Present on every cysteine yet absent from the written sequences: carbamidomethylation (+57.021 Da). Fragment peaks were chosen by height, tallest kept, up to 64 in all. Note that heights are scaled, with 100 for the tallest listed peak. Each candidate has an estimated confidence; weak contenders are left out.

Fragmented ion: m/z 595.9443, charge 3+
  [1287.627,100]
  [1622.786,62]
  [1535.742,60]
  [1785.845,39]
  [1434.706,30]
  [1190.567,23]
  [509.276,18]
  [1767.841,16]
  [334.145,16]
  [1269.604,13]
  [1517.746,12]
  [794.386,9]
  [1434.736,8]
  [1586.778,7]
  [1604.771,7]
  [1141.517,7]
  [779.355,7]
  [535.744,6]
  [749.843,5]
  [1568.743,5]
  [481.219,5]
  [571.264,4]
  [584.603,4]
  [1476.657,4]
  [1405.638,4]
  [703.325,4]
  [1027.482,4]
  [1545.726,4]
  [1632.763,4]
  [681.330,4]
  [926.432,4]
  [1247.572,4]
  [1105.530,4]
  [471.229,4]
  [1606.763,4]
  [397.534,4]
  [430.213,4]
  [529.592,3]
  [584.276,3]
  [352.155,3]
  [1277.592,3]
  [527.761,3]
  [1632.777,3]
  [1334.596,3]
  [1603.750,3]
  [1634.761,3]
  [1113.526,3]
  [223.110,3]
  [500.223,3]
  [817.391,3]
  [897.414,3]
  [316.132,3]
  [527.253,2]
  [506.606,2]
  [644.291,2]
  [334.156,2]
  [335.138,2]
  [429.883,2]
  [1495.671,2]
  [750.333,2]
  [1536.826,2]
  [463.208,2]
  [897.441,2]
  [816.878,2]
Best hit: YSTFPHRSEGDYGAAK - 99%
Mods: none
Theoretical neutral mass: 1784.8118 Da
Precursor mass error: -0.4 ppm
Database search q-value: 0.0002
Measured neutral mass: 1784.811 Da
What each peak is: 223.110 [a2]; 334.145 [b3-18]; 352.155 [b3]; 430.213 [RSEG internal]; 481.219 [b4-18]; 509.276 [y5]; 527.253 [y10^2]; 681.330 [y7]; 897.414 [y9]; 1105.530 [b9]; 1190.567 [y11]; 1269.604 [y12-18]; 1277.592 [b11]; 1287.627 [y12]; 1434.706 [y13]; 1517.746 [y14-18]; 1535.742 [y14]; 1604.771 [y15-18]; 1622.786 [y15]; 1785.845 [parent]

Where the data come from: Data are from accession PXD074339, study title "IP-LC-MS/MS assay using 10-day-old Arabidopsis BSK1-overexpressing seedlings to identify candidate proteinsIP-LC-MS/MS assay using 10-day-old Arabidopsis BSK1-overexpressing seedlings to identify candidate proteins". The analysed material came from Arabidopsis thaliana. Protease used: trypsin. The fragmentation method was CID, and the measurements were made on timsTOF Pro.